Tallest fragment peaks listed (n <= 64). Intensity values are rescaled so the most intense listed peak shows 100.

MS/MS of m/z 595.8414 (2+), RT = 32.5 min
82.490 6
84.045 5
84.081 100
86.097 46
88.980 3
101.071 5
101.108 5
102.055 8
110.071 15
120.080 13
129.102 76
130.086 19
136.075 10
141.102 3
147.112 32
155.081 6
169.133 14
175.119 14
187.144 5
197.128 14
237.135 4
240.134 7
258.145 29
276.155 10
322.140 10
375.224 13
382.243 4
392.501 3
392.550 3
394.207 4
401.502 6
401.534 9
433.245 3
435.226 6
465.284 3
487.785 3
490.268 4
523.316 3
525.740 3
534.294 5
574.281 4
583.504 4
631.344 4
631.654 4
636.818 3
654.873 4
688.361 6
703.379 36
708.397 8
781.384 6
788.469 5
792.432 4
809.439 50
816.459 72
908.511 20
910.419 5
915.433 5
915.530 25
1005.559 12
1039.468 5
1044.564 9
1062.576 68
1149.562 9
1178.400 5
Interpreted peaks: 147.112 y1+ +K; 276.155 y2+ +E; 375.224 y3+ +V; 708.397 y6+ +GYI; 809.439 y7+ +T; 908.511 y8+ +V; 1005.559 y9+ +P; 1062.576 y10+ +G; 382.243 b4+; 703.379 b7+ +TGY; 816.459 b8+ +I; 915.530 b9+ +V; 1044.564 b10+ +E; 129.102 y1-H2O+; 130.086 y1-NH3+; 258.145 y2-H2O+; 465.284 b5-H2O+; 101.108 a1+; 788.469 a8+; 155.081 GP internal; 169.133 PV-CO internal; 197.128 PV internal; 322.140 TGY internal; 433.245 GYIV internal; 435.226 TGYI internal; 631.344 PVTGYI internal; 84.045 Imm-E-H2O; 84.081 Imm-K-NH3; 86.097 Imm-L/I; 102.055 Imm-E; 136.075 Imm-Y
Interpretation: KGPVTGYIVEK
Match probability: 99%
Modified residues: none
Monoisotopic mass: 1189.6707 Da
Matched intensity: 79%
Backbone bonds with an ion: 9 of 10
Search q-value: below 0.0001

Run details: The sample was prepared from Schistosoma mansoni. Conditions of this sample: material: esophageal fragment of adult worm; time: adult, 45 days after mouse infection. The proteins were cleaved with trypsin. Instrument: Q Exactive HF.